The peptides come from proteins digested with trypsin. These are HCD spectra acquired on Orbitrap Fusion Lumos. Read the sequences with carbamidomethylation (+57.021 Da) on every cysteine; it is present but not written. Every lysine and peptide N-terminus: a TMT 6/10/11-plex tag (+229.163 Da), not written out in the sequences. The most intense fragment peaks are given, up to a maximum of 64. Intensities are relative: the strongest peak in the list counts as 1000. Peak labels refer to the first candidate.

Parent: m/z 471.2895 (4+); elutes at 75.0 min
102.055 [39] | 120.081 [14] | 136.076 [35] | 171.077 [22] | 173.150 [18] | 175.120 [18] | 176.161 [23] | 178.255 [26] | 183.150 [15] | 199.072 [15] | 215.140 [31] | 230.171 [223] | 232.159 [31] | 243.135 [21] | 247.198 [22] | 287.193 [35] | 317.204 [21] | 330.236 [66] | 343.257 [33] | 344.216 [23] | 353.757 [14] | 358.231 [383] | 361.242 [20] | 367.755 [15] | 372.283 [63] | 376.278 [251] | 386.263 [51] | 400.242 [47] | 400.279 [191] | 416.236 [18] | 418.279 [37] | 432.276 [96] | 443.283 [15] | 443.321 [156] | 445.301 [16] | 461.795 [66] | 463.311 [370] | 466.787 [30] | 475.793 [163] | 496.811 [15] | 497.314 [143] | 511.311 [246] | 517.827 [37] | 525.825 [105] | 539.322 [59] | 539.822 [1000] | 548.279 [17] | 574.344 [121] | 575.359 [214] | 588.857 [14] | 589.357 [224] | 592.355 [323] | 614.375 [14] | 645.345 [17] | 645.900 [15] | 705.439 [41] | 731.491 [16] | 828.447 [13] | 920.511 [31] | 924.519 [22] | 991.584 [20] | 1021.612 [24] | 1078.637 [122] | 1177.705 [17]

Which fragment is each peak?
ion	m/z
y1+ +K	376.278
y2+ +S	463.311
y2++	232.159
y3+ +E	592.355
y4+ +I	705.439
y7++ +AGV	466.787
b2++ +KF	367.755
b3++ +E	432.276
b4++ +S	475.793
b5+ +A	1021.612
b5++	511.311
b6+ +G	1078.637
b6++	539.822
b7+ +V	1177.705
b7++	589.357
b8++ +I	645.900
y2-H2O+	445.301
y3-H2O+	574.344
y4-H2O++	344.216
int. IE-CO	215.140
int. IE	243.135
E immonium	102.055
F immonium	120.081
cleaved tag	230.171

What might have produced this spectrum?
KFESAGVIESK (99%)

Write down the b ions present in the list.
b2, b3, b4, b5, b6, b7 and b8.

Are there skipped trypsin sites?
1, C-terminal to K1.

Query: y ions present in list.
y1, y2, y3, y4 and y7.

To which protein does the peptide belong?
Global transcriptional regulator CodY (codY, B8FRG7), residues 225 to 235.